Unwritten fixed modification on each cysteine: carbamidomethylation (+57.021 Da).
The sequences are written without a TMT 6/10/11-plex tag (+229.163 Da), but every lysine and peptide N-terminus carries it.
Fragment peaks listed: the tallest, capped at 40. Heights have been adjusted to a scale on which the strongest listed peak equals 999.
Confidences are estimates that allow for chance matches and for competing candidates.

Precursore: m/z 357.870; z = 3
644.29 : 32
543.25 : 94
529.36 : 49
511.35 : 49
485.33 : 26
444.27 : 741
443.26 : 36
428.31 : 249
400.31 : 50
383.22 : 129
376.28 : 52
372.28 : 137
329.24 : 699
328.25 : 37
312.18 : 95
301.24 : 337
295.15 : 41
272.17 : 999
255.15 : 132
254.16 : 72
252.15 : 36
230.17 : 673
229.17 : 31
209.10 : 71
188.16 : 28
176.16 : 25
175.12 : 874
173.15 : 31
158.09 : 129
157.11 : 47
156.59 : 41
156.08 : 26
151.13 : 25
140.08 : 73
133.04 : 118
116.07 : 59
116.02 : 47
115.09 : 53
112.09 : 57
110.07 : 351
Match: VVTCAHR
Assignment confidence: 99%
Mods: only the fixed ones | Calculated mass: 1070.5858 Da | Matched intensity: 61% | Backbone bonds with an ion: 6 of 6 | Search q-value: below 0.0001 | Source protein: Integrin alpha-6 (Itga6, Q61739) | Location: 128-134 | Organism: Mus musculus | Measured neutral mass: 1070.588 Da | Residues whose order the peaks leave open: none
Explained peaks:
mz,ion
110.07,Imm-H
112.09,Imm-R-NH3
133.04,Imm-C(cam)
156.59,y2++
157.11,y1-H2O
158.09,y1-NH3
175.12,y1
209.10,int(AH)
230.17,tag ion
295.15,y2-NH3
301.24,a1
312.18,y2
329.24,b1
383.22,y3
400.31,a2
428.31,b2
511.35,b3-H2O
529.36,b3
543.25,y4
644.29,y5

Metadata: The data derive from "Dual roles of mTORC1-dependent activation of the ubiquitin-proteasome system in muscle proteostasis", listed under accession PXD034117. Taxonomy: Mus musculus. Recorded for this sample: material: skeletal muscle. Proteins were proteolysed with trypsin. Recorded on Q Exactive HF.